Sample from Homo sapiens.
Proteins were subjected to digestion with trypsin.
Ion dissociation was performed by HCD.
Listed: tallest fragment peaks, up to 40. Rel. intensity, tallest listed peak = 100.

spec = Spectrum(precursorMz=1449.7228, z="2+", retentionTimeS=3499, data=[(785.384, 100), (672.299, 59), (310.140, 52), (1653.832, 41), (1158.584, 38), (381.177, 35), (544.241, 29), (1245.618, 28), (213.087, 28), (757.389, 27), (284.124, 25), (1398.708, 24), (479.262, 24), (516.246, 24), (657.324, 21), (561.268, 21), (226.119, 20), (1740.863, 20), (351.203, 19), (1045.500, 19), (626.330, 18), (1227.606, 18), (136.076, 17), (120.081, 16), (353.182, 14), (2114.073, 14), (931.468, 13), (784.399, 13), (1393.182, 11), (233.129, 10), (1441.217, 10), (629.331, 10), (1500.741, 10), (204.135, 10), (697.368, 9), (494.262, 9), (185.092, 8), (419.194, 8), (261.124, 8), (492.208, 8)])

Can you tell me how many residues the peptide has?
The peptide has 27 residues.

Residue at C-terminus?
K = lysine.

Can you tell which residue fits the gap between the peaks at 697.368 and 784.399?
The residue matching the gap of 87.031 is serine (S), residue mass 87.032.

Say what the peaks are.
* 204.135 = y2
* 351.203 = y3
* 479.262 = y5
* 626.330 = y6
* 697.368 = y7
* 784.399 = y8
* 931.468 = y9
* 1398.708 = y13
* 1653.832 = y16
* 1740.863 = y17
* 2114.073 = y20
* 1393.182 = y26²⁺
* 494.262 = b5
* 657.324 = b6
* 785.384 = b7
* 1045.500 = b9
* 1158.584 = b10
* 1245.618 = b11
* 1500.741 = b14
* 1227.606 = b11-H2O
* 629.331 = a6
* 757.389 = a7
* 1441.217 = prec-NH3²⁺
* 185.092 = int. SP
* 213.087 = int. PD
* 226.119 = int. QP
* 233.129 = int. PY-CO
* 261.124 = int. PY
* 284.124 = int. PDA
* 310.140 = int. PPD
* 353.182 = int. PGTP
* 381.177 = int. PPDA
* 544.241 = int. PPDAY
* 672.299 = int. PPDAYQ
* 120.081 = imm. F
* 136.076 = imm. Y

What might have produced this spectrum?
* IPPDAYQPYLSPGTPQLEFSAFGAFGK (99%)

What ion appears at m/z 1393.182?
That's y26²⁺ at m/z 1393.182, in other words the last 26 residues (PPDAYQPYLSPGTPQLEFSAFGAFGK), charge 2+.

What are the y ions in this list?
y2, y3, y5, y6, y7, y8, y9, y13, y16, y17, y20 and y26.

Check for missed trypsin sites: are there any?
Zero missed sites.

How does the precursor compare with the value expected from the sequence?
The error is +1.2 ppm, given a calculated m/z of 1449.7211.